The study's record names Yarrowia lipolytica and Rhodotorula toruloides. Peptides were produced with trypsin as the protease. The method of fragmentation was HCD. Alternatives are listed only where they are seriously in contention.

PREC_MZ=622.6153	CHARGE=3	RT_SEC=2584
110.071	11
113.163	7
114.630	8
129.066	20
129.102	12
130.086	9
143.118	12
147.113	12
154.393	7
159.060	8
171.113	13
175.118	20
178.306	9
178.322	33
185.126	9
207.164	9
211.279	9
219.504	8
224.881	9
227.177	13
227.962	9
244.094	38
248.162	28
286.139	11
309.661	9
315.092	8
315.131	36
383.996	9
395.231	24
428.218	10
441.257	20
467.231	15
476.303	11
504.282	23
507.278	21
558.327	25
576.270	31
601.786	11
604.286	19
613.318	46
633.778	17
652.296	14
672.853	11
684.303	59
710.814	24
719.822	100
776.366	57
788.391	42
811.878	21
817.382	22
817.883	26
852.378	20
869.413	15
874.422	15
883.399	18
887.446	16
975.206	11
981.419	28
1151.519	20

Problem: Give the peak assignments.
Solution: 175.118 y1 | 467.231 y3 | 604.286 y4 | 852.378 y6 | 981.419 y7 | 1151.519 y9 | 576.270 y9^2+ | 633.778 y10^2+ | 684.303 y11^2+ | 719.822 y12^2+ | 776.366 y13^2+ | 811.878 y14^2+ | 869.413 y15^2+ | 129.066 b2 | 244.094 b3 | 315.131 b4 | 428.218 b5 | 710.814 y12-18^2+ | 143.118 internal GL-28 | 171.113 internal GL | 286.139 internal DGL | 110.071 immonium H

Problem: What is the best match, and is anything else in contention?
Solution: GADALATDGLETM(+15.99)HYER
Confidence in the match: almost certain

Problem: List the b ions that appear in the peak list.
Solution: b2, b3, b4 and b5.

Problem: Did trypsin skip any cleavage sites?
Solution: No site was missed.

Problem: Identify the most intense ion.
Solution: The peak at m/z 719.822 is y12^2+: the last 12 residues (ATDGLETMHYER), charge 2+.